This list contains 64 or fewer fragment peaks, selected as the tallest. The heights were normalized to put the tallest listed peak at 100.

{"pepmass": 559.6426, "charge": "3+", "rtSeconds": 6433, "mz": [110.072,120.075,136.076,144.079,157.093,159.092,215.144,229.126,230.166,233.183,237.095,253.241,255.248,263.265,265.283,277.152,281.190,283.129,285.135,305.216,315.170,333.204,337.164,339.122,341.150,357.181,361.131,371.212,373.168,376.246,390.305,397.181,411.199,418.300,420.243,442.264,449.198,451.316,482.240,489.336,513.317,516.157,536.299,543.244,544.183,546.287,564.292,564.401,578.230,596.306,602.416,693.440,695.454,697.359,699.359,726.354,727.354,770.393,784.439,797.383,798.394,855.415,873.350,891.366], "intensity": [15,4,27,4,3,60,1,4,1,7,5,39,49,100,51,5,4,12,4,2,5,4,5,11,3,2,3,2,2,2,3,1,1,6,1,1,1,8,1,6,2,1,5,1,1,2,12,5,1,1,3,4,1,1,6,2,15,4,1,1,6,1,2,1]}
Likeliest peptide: (+304.21)-DGSYAWEIK(+304.21)
Estimated probability: 0.99
Chemical formula: C65[13C]14H119N13[15N]4O22
Calculated mass: 1675.9067 Da
Precursor error: -0.4 ppm
Explained intensity: 28%
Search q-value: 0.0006
Protein: LRP chaperone MESD (Mesd, G3I9P1)
Location: 155-163
Protein's organism: Cricetulus griseus
Marked peaks:
136.076	imm Y
159.092	imm W
420.243	b1
451.316	y1
536.299	a3
546.287	b3-H2O
564.292	b3
564.401	y2
693.440	y3
699.359	a4
727.354	b4
770.393	a5
798.394	b5

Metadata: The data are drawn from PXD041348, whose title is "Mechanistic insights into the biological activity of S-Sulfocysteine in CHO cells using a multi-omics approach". Sample: Cricetulus griseus. Sample conditions: run type: fraction series; strain: CHO-K1 GS; material: cells; extract: tryptic peptides, high pH reversed-phase fraction; fraction: fraction 3. Digestion: trypsin. Measurements were performed with timsTOF Pro as the instrument.